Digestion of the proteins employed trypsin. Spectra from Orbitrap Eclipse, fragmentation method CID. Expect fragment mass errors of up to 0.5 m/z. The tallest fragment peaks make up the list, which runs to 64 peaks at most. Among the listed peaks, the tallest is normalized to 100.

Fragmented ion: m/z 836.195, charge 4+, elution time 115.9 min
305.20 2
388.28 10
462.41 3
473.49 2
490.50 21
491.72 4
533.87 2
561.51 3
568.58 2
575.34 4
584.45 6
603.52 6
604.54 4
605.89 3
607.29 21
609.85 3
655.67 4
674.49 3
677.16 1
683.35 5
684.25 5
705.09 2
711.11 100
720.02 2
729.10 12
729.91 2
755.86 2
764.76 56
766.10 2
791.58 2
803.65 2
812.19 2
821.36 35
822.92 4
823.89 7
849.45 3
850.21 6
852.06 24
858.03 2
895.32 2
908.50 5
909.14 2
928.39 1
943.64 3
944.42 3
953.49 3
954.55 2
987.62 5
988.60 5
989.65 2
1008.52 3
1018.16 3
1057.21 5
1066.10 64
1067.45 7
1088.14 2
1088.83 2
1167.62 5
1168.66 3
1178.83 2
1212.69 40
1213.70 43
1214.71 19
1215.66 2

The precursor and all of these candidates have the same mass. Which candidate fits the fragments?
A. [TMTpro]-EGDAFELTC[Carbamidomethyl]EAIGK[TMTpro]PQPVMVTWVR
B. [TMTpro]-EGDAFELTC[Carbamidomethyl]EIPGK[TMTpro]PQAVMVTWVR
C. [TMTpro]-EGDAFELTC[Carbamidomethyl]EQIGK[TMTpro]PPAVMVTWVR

Answer: A, [TMTpro]-EGDAFELTC[Carbamidomethyl]EAIGK[TMTpro]PQPVMVTWVR.

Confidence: 0.99
Matched peaks: [(561.51, "y4"), (607.29, "y10(2+)"), (729.10, "b10(2+)"), (791.58, "y6"), (821.36, "b12(2+)"), (849.45, "b13(2+)"), (943.64, "y14(2+)"), (953.49, "b6"), (954.55, "b6 isotope"), (987.62, "y8"), (1167.62, "b8"), (1168.66, "b8 isotope"), (1212.69, "y10")]